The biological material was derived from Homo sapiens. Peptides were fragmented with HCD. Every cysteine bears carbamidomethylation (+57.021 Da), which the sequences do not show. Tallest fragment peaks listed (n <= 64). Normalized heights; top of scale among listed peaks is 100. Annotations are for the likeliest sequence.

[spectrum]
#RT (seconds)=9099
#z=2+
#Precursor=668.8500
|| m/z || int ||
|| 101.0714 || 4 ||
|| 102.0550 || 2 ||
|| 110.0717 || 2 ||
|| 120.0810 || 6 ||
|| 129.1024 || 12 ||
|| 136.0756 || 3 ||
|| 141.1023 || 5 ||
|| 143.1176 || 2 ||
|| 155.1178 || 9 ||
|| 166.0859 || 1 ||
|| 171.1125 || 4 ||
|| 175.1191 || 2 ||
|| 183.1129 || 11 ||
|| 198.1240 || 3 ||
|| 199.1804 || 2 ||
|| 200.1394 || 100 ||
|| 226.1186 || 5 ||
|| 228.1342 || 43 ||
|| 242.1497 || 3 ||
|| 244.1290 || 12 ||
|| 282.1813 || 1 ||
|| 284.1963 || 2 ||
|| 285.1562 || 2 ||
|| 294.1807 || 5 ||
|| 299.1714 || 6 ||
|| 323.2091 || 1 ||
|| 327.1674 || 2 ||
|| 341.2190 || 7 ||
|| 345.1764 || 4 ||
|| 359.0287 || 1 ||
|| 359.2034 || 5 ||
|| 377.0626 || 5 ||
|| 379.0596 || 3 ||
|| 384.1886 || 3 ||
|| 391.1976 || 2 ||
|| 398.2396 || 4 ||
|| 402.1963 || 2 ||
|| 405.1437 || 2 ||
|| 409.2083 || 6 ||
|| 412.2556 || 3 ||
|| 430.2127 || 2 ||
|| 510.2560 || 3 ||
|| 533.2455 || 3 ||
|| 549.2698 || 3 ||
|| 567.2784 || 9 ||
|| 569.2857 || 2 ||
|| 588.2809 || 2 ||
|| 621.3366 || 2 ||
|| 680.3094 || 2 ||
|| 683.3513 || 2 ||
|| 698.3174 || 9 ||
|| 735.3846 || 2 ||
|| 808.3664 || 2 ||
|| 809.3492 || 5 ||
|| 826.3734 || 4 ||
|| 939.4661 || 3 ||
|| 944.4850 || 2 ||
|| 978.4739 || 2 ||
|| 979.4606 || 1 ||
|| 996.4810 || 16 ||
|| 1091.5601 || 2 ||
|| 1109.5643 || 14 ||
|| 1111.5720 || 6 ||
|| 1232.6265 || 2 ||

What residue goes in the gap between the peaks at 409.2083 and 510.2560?
Spacing 101.0477 -> threonine (T), residue mass 101.0477.

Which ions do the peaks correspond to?
y1 +F: 166.0859
y2 +K: 294.1807
y3 +N[Deamidated]: 409.2083
y4 +T: 510.2560
y5 +G: 567.2784
y6 +M: 698.3174
y7 +Q: 826.3734
y8 +L: 939.4661
y9 +G: 996.4810
y10 +I: 1109.5643
b2 +NI: 228.1342
b3 +I: 341.2190
b4 +G: 398.2396
y3-H2O: 391.1976
y5-H2O: 549.2698
y6-H2O: 680.3094
y7-H2O: 808.3664
y7-NH3: 809.3492
y9-H2O: 978.4739
y9-NH3: 979.4606
y10-H2O: 1091.5601
b3-H2O: 323.2091
a2: 200.1394
internal IG-CO: 143.1176
internal IG: 171.1125
internal LQ: 242.1497
internal N[Deamidated]K: 244.1290
internal IIG: 284.1963
internal GLQ: 299.1714
internal TN[Deamidated]K-H2O: 327.1674
internal TN[Deamidated]K: 345.1764
internal GTN[Deamidated]K: 402.1963
internal MGTN[Deamidated]: 405.1437
internal IGLQ: 412.2556
internal GLQM: 430.2127
imm. Q: 101.0714
imm. F: 120.0810

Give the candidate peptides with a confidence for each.
NIIGLQMGTN[Deamidated]KF, firm, 99%

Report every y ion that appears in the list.
y1, y2, y3, y4, y5, y6, y7, y8, y9 and y10.

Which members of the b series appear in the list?
b2, b3 and b4.

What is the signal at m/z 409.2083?
mz=409.2083; ion=y3; description=the last 3 residues (NKF), charge 1+

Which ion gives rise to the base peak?
The ion at m/z 200.1394 is a2, corresponding to the first 2 residues (NI), charge 1+, minus CO.